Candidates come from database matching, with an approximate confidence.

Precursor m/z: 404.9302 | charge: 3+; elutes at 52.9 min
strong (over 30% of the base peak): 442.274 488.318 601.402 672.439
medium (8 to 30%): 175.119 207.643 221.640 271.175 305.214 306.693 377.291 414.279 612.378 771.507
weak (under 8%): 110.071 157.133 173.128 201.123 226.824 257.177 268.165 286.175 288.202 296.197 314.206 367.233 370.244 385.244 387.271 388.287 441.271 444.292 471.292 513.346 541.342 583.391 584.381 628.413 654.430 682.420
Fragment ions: H immonium = 110.07 | TV-CO internal = 173.13 | y1 = 175.12 | TV internal = 201.12 | b1^2 = 221.64 | AIT-H2O internal = 268.17 | b2^2 = 271.18 | AIT internal = 286.18 | y2 = 288.20 | ITV-H2O internal = 296.20 | tag ion = 305.21 | b3^2 = 306.69 | ITV internal = 314.21 | y3-NH3 = 370.24 | VAIT internal = 385.24 | y3 = 387.27 | a1 = 414.28 | b1 = 442.27 | y4-NH3 = 471.29 | y4 = 488.32 | a2 = 513.35 | b2 = 541.34 | y5-H2O = 583.39 | a3 = 584.38 | y5 = 601.40 | b3 = 612.38 | y6-H2O = 654.43 | y6 = 672.44 | y7 = 771.51
Sequence: [TMTpro]-HVAITVLR [0.80] or [TMTpro]-HVALTVLR [0.15]
The sequence fits with Ile and with Leu.

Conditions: Digested with trypsin. The measurements were made on Orbitrap Fusion Lumos.